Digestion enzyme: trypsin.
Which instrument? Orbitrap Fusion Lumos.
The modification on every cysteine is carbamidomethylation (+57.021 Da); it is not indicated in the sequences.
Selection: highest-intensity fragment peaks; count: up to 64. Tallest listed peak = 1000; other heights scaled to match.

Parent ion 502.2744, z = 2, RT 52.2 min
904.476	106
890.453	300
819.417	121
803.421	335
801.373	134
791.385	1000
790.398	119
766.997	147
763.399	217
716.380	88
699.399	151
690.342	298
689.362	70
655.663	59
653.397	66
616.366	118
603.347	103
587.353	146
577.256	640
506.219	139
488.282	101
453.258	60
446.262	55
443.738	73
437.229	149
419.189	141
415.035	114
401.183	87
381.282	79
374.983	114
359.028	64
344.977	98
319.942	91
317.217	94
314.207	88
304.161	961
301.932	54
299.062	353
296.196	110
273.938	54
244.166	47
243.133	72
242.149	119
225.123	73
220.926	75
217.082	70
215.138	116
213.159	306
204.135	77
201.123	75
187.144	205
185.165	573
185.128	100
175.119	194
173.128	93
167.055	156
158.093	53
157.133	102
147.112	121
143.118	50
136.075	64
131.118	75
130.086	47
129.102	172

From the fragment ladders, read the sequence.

Neutral mass 1002.534 Da (precursor m/z 502.2744, 2+).

y series, read from the C-terminus, beginning at water plus a proton (19.018):
y1 175.119: +156.101 = R
y2 304.161: +129.042 = E
y3 419.189: +115.028 = possibly D
y4 506.219: +87.030 = S
y5 577.256: +71.037 = A
y6 690.342: +113.086 = L/I
y7 791.385: +101.043 = T
y8 904.476: +113.091 = L/I
Last y ion to whole peptide (MH+): 99.07 = V

b fragments, read from the N-terminus, starting with one proton (1.007):
b2 213.159: +212.152 = perhaps L/I + V (order unknown)
b3 314.207: +101.048 = T

These steps get as far as VLTLAS<115.028>ER, leaving the gaps open. Mass does not tell L from I, so L stands for either.

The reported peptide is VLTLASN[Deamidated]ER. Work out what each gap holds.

N[Deamidated] accounts for the 115.028 gap (calc. 115.027).
Calculated mass 1002.535 Da; observed 1002.534 Da.

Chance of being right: 0.99
Peak labels:
ion	m/z
y1	175.119
y2	304.161
y3	419.189
y4	506.219
y5	577.256
y6	690.342
y7	791.385
y8	904.476
b2	213.159
b3	314.207
y1-NH3	158.093
y8-H2O^2	443.738
b3-H2O	296.196
a2	185.165
int(LA-CO)	157.133
int(LA)	185.128
int(LT-CO)	187.144
int(LT)	215.138